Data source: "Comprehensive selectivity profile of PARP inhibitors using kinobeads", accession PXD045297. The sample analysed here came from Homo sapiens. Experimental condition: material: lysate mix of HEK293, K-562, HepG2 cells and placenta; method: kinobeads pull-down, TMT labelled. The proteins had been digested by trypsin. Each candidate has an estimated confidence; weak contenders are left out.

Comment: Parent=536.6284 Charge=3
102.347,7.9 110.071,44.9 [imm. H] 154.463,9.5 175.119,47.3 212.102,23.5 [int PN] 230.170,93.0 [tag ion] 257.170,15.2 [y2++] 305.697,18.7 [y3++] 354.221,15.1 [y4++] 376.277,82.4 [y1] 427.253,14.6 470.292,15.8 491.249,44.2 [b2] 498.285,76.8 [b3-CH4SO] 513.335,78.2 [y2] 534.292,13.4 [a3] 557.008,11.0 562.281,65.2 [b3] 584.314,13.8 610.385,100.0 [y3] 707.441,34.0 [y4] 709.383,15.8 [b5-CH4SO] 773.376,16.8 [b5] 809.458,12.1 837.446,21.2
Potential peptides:
#1 [+229.1629]-M[+15.9949]NAPNQPPHK[+229.1629] (prob. 0.99)
PTMs: a TMT 6/10/11-plex tag on the N-terminus, oxidation on M1 and a TMT 6/10/11-plex tag on K10 | Chemical formula: C64[13C]8H116N18[15N]2O19S | Mass error: -1.3 ppm | Intensity explained: 83% | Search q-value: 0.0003 | Source protein: Mitogen-activated protein kinase kinase kinase 4 (MAP3K4, Q9Y6R4) | Residues: 117-126 | Protein's organism: Homo sapiens | Precursor neutral mass: 1606.863 Da